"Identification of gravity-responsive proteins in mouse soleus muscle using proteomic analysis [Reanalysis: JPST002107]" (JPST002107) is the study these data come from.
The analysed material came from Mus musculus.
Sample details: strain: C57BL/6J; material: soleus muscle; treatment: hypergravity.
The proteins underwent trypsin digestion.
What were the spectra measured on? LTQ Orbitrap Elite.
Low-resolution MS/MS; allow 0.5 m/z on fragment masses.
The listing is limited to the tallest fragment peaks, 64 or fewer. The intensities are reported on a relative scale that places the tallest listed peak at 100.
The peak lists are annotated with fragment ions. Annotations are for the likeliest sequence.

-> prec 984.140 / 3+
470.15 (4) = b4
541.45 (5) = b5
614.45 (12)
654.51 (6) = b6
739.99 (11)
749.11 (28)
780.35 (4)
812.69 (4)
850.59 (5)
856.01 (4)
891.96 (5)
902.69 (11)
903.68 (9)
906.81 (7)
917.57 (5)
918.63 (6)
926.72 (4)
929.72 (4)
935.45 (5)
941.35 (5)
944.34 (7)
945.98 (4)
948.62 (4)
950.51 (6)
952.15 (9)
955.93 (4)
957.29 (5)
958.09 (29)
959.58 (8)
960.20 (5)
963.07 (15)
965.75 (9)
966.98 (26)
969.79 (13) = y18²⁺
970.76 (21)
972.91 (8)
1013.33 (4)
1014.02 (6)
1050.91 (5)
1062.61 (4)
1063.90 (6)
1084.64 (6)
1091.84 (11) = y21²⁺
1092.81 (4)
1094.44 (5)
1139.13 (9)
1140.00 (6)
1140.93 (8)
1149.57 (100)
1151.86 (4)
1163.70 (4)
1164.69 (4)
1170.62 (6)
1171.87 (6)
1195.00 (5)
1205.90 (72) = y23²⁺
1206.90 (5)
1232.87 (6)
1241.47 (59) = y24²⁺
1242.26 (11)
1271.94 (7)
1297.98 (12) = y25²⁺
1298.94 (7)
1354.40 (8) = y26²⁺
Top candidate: DQLLAIN[Deamidated]GVSC[Carbamidomethyl]TNFSHASAMTLIDASGR
Probability correct: 30%
Not ruled out: DQLLAINGVSC[Carbamidomethyl]TN[Deamidated]FSHASAMTLIDASGR (10%)